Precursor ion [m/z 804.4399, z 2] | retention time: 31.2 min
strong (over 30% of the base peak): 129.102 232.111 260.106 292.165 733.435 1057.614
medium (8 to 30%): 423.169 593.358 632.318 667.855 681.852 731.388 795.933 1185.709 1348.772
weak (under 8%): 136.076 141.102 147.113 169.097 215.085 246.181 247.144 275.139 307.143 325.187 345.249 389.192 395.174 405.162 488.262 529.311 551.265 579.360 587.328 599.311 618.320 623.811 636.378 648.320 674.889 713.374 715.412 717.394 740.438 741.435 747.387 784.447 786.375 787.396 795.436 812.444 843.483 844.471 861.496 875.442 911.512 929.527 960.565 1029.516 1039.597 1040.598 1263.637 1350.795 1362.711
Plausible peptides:
  C[Carbamidomethyl]VYKPVQPGPHVVK, 99%
PTMs: carbamidomethylation on C1
Molecular formula: C74H118N20O18S
Theoretical neutral mass: 1606.8654 Da
Error: -0.1 ppm
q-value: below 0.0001
Source protein: Filamin-B (Flnb, Q80X90)
Position in protein: 416-429
Neutral mass: 1606.865 Da
Stretches of unproven order: C1-V2, P10-H11
Peak identities:
| m/z | ion |
|---|---|
| 129.102 | y1-H2O |
| 136.076 | immonium Y |
| 147.113 | y1 |
| 232.111 | a2 |
| 246.181 | y2 |
| 260.106 | b2 |
| 292.165 | int YK |
| 325.187 | int PVQ |
| 345.249 | y3 |
| 389.192 | int PGPH |
| 395.174 | a3 |
| 405.162 | b3-H2O |
| 423.169 | b3 |
| 488.262 | int PGPHV |
| 529.311 | y10^2 |
| 551.265 | b4 |
| 579.360 | y5 |
| 587.328 | int PGPHVV |
| 593.358 | y11^2 |
| 623.811 | b11-NH3^2 |
| 632.318 | b11^2 |
| 636.378 | y6 |
| 648.320 | b5 |
| 674.889 | y12^2 |
| 681.852 | b12^2 |
| 731.388 | b13^2 |
| 733.435 | y7 |
| 747.387 | b6 |
| 795.436 | p-H2O^2 |
| 795.933 | p-NH3^2 |
| 844.471 | y8-NH3 |
| 861.496 | y8 |
| 875.442 | b7 |
| 960.565 | y9 |
| 1029.516 | b9 |
| 1057.614 | y10 |
| 1185.709 | y11 |
| 1263.637 | b11 |
| 1348.772 | y12 |

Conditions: This one is from Mus musculus. The sample: strain: C57BL/6; material: jejunum enterocytes. The digest was prepared with trypsin. Fragmentation | HCD.